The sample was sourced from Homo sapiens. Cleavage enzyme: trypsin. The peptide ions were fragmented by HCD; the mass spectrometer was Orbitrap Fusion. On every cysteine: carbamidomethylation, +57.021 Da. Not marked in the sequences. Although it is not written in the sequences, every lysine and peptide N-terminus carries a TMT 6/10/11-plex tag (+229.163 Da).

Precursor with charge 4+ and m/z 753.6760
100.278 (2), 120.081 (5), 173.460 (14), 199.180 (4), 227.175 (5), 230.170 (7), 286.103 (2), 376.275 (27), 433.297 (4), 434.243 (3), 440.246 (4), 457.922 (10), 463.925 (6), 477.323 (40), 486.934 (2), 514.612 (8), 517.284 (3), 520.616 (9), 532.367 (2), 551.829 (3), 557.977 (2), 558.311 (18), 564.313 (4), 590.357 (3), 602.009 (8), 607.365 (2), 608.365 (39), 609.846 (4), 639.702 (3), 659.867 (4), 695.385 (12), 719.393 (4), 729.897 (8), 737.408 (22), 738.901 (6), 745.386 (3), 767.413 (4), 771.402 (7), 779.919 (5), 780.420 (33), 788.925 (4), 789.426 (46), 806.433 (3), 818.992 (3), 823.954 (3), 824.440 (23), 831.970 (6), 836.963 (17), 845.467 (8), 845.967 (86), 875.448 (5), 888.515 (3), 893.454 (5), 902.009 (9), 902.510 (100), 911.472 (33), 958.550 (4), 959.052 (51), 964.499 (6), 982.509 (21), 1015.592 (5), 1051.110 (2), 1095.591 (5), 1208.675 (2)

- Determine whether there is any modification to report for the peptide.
  No, there is none to report.

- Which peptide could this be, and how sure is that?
  ASELDKDTASTIILLASSEMTK
Match probability: 0.99
Runners-up: none

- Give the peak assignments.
  376.275 = y1; 477.323 = y2; 608.365 = y3; 737.408 = y4; 824.440 = y5; 911.472 = y6; 982.509 = y7; 1095.591 = y8; 1208.675 = y9; 517.284 = b3; 551.829 = b6^2+; 659.867 = b8^2+; 695.385 = b9^2+; 738.901 = b10^2+; 789.426 = b11^2+; 845.967 = b12^2+; 902.510 = b13^2+; 959.052 = b14^2+; 1015.592 = b15^2+; 1051.110 = b16^2+; 590.357 = y3-H2O; 719.393 = y4-H2O; 806.433 = y5-H2O; 893.454 = y6-H2O; 964.499 = y7-H2O; 729.897 = b10-H2O^2+; 780.420 = b11-H2O^2+; 836.963 = b12-H2O^2+; 199.180 = int(II-CO); 227.175 = int(II); 230.170 = cleaved tag

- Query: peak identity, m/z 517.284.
  The ion observed at m/z 517.284 is b3. It represents the first 3 residues (ASE), charge 1+.

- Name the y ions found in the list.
  y1, y2, y3, y4, y5, y6, y7, y8 and y9.

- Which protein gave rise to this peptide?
  Maestro heat-like repeat-containing protein family member 1 (MROH1, Q8NDA8), residues 77 to 98.

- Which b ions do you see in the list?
  b3, b6, b8, b9, b10, b11, b12, b13, b14, b15 and b16.